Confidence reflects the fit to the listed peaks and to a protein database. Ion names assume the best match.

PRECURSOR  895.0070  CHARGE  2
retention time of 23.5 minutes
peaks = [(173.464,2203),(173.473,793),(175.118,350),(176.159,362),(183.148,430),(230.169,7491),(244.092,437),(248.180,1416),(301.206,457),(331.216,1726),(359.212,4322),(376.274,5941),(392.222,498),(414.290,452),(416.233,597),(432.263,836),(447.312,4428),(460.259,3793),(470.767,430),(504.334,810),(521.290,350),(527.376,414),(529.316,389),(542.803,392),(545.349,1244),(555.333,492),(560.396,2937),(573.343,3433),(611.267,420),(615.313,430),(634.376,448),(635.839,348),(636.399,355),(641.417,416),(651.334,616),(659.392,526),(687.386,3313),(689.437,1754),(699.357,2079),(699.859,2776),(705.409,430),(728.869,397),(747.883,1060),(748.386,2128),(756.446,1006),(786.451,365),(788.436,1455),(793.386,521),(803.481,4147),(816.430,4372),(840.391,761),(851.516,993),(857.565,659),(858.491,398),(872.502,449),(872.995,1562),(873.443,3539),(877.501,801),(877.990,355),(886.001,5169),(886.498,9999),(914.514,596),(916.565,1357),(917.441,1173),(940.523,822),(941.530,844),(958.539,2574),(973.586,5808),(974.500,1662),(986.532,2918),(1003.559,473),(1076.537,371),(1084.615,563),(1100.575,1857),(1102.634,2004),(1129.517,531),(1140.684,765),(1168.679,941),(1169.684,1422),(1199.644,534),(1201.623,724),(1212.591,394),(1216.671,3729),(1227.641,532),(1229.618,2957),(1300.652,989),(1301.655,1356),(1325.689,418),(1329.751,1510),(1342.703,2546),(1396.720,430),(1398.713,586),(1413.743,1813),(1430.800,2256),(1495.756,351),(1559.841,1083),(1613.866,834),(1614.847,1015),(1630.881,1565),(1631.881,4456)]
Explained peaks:
m/z 376.274: y1 +K(tmt)
m/z 447.312: y2 +A
m/z 560.396: y3 +L
m/z 689.437: y4 +E
m/z 803.481: y5 +N
m/z 916.565: y6 +I
m/z 973.586: y7 +G
m/z 1102.634: y8 +E
m/z 1216.671: y9 +N
m/z 1329.751: y10 +I
m/z 1430.800: y11 +T
m/z 359.212: b1 +(tmt)-E
m/z 460.259: b2 +T
m/z 573.343: b3 +I
m/z 687.386: b4 +N
m/z 816.430: b5 +E
m/z 873.443: b6 +G
m/z 986.532: b7 +I
m/z 1100.575: b8 +N
m/z 1229.618: b9 +E
m/z 1342.703: b10 +L
m/z 1413.743: b11 +A
m/z 786.451: y5-NH3
m/z 1084.615: y8-H2O
m/z 1199.644: y9-NH3
m/z 555.333: b3-H2O
m/z 1212.591: b9-NH3
m/z 1396.720: b11-NH3
m/z 331.216: a1
m/z 432.263: a2
m/z 545.349: a3
m/z 659.392: a4
m/z 788.436: a5
m/z 958.539: a7
m/z 1201.623: a9
m/z 886.001: prec-H2O 2+
m/z 886.498: prec-NH3 2+
m/z 244.092: int. NE
m/z 230.169: tag ion
Assignment: (tmt)-ETINEGINELAK(tmt)
Estimated probability: 99%
Modified residues: a TMT 6/10/11-plex tag on the N-terminus and a TMT 6/10/11-plex tag on K12
Chemical formula: C72[13C]8H135N17[15N]2O26
Calculated monoisotopic mass: 1788.0035 Da
Error: -2.2 ppm
Share of listed intensity explained: 67%
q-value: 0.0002
From protein: Centromere-binding protein 1-like protein (CTHT_0025780, G0S678)
Residues: 242-253
Species: Chaetomium thermophilum

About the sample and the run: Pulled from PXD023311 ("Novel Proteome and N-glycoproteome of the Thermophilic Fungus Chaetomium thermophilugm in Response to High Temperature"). Taxon: Thermochaetoides thermophila. Sample conditions: strain: CGMCC 3.17990; material: mycelium; medium: CCM medium; time: 3 days growth; temperature: 30, 50 and 55 °C mixed in one TMT set; fraction: 9. Protease used: trypsin. These are HCD spectra acquired on Q Exactive Plus.